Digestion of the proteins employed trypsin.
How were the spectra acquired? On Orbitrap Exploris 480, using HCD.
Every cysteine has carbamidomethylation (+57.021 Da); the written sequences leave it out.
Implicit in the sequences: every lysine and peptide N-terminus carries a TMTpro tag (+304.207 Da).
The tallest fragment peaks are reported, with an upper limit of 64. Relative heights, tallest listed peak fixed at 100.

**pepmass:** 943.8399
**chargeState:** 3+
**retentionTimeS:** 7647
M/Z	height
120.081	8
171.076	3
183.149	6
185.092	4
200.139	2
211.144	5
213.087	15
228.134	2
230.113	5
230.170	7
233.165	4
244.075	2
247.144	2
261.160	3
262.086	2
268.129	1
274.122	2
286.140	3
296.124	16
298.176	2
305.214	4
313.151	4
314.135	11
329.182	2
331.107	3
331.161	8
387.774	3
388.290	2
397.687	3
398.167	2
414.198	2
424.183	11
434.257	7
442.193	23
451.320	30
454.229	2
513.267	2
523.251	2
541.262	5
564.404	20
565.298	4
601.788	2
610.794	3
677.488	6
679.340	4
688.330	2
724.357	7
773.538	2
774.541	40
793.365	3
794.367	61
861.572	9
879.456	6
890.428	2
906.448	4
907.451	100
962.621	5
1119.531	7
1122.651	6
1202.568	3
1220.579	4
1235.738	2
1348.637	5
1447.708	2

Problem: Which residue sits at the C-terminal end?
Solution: It is lysine (K).

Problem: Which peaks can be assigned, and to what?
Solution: 451.320 is y1, 564.404 is y2, 677.488 is y3, 774.541 is y4, 387.774 is y4²⁺, 861.572 is y5, 962.621 is y6, 1122.651 is y7, 1235.738 is y8, 434.257 is b1, 565.298 is b2, 679.340 is b3, 794.367 is b4, 907.451 is b5, 1119.531 is b7, 1220.579 is b8, 1348.637 is b9, 1447.708 is b10, 890.428 is b5-NH3, 1202.568 is b8-H2O, 879.456 is a5, 183.149 is LP-CO internal, 185.092 is SP internal, 200.139 is QV-CO internal, 211.144 is LP internal, 213.087 is PD internal, 228.134 is QV internal, 230.113 is TQ internal, 233.165 is FI-CO internal, 244.075 is CT-H2O internal, 247.144 is VF internal, 261.160 is FI internal, 262.086 is CT internal, 268.129 is TSP-H2O internal, 274.122 is IC internal, 286.140 is TSP internal, 296.124 is PDT-H2O internal, 298.176 is SPL internal, 314.135 is PDT internal, 329.182 is TQV internal, 442.193 is PDTQ internal, 541.262 is PDTQV internal, 688.330 is PDTQVF internal, 120.081 is Imm-F, 305.214 is whole tag

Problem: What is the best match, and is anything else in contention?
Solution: EMNDLPDTQVFICTSPLLK (0.99)

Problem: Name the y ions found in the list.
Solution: y1, y2, y3, y4, y5, y6, y7 and y8.

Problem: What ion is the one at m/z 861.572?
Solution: At m/z 861.572 the ion is y5, which denotes the last 5 residues (SPLLK), charge 1+.

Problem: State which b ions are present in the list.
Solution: b1, b2, b3, b4, b5, b7, b8, b9 and b10.

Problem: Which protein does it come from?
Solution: 5'(3')-deoxyribonucleotidase, cytosolic type (NT5C, Q8TCD5), residues 86 to 104.